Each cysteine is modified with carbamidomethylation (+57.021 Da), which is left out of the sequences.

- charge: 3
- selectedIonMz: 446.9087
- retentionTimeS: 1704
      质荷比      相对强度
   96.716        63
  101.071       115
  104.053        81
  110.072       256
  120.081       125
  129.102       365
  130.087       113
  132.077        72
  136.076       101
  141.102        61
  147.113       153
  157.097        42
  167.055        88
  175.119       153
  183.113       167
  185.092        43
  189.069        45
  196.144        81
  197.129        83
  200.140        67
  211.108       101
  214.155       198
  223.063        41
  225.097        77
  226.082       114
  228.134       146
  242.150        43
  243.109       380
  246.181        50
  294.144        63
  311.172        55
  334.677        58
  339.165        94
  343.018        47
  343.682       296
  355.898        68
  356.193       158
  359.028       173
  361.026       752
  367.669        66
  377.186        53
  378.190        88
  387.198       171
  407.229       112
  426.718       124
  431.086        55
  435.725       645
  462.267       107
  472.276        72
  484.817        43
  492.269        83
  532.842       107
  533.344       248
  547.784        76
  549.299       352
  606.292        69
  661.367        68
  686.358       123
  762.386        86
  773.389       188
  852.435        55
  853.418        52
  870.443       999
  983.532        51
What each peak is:
175.119	y1
462.267	y4
549.299	y5
686.358	y6
343.682	y6++
773.389	y7
387.198	y7++
870.443	y8
435.725	y8++
983.532	y9
492.269	y9++
228.134	b2
356.193	b3
334.677	y6-H2O++
378.190	y7-H2O++
852.435	y8-H2O
853.418	y8-NH3
426.718	y8-H2O++
547.784	y10-NH3++
211.108	b2-NH3
339.165	b3-NH3
200.140	a2
157.097	int PS-CO
185.092	int PS
214.155	int QI-CO
225.097	int SH
242.150	int QI
243.109	int NQ
101.071	immonium Q
110.072	immonium H
Likeliest peptide: LNQIPSHSSSIR (near certain, 99%)
Modified residues: none
Elemental formula: C56H95N19O19
Explained intensity: 58%
Bonds covered: 8 of 11
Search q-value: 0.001
Protein: Collagen alpha-1(XIV) chain (COL14A1, Q05707)
Position in protein: 1639-1650
Organism: Homo sapiens
Specificity: one end was not made by the enzyme

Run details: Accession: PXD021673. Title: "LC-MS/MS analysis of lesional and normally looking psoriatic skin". Organism(s): Homo sapiens. Conditions of this sample: material: healthy skin; clinical group: healthy volunteer. The digest was prepared with trypsin. Spectra from Q Exactive, fragmentation method HCD.